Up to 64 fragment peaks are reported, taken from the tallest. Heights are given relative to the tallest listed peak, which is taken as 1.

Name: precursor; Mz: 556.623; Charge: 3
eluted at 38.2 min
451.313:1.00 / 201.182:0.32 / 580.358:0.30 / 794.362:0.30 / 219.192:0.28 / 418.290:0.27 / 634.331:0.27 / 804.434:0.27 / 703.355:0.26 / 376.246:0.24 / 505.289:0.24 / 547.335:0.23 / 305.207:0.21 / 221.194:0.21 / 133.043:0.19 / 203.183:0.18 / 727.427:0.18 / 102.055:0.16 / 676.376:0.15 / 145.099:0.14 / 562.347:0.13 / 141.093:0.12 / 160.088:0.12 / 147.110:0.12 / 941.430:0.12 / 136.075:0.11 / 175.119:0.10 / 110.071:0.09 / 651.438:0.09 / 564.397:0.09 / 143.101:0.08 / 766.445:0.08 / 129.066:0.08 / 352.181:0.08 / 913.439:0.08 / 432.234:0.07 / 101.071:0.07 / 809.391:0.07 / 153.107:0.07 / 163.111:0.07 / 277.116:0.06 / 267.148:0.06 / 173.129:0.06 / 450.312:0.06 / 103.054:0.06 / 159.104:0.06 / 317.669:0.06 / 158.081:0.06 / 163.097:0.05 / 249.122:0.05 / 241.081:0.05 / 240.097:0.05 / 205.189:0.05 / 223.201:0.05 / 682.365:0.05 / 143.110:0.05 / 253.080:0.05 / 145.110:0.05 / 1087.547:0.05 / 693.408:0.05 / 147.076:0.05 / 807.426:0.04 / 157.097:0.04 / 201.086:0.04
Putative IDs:
1) (+304.21)-AEEC(+57.02)FFEK(+304.21), 0.99
Elemental formula: C61[13C]14H114N16[15N]2O22S
Monoisotopic mass: 1666.8486 Da
Intensity explained: 38%
Cleavages seen: 7 of 7
Source protein: GOLD domain-containing protein (C7M84_006378, A0A3R7MFM8)
Precursor neutral mass: 1666.847 Da
Termini: one end was not made by the enzyme
Order not shown by the fragments: none
Identified fragments:
ion	m/z
imm(E)	102.055
imm(C(cam))	133.043
b1	376.246
y1	451.313
b2	505.289
y2-H2O	562.347
y2	580.358
b3	634.331
y3	727.427
b4	794.362
a5	913.439
b5	941.430

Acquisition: Organism(s): Penaeus vannamei. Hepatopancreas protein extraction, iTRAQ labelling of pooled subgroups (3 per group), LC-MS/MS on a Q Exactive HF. Sample details: material: hepatopancreas; treatment: white spot syndrome virus infection; time: 12 h post infection. Enzyme: trypsin. Spectrometer: Q Exactive HF.